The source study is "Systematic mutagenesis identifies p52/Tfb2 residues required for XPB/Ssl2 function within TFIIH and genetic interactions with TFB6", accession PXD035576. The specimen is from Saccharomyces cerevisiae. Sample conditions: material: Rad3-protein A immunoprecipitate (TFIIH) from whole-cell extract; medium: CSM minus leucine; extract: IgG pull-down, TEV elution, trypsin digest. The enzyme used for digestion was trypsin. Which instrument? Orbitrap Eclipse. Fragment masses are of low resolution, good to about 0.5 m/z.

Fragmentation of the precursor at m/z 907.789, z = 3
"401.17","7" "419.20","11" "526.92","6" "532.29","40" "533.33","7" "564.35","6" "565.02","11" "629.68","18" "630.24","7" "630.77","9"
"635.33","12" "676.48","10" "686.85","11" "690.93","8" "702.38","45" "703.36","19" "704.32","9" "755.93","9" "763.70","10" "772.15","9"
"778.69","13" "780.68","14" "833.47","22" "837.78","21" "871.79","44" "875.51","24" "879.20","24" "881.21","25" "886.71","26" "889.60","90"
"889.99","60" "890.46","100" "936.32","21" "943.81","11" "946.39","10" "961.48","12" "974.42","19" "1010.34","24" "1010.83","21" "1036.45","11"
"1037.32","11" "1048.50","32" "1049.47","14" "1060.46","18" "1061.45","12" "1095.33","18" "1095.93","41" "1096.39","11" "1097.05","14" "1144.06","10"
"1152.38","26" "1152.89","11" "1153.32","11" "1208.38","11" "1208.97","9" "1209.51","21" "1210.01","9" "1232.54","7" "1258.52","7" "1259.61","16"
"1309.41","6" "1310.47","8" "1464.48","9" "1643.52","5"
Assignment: AIDFVHEFFDQNPISQMGIIIMR, 90%
Mods: none; Calculated mass: 2720.3455 Da; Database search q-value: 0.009; Species: Saccharomyces cerevisiae; Cleavage: one end was not made by the enzyme
Marked peaks:
702.38 y6
871.79 b15-H2O(2+)
1095.93 b19(2+)
532.29 y4
1048.50 y9
1152.38 b20(2+)
881.21 b15(2+)
1010.34 b17(2+)
833.47 y7
837.78 b14(2+)
703.36 y6+i
629.68 y11(2+)
780.68 b13(2+)
1049.47 y9+i
961.48 y8
419.20 y3
1208.38 b21(2+)
686.85 y12(2+)
401.17 y3-H2O
1258.52 y11
533.33 y4+i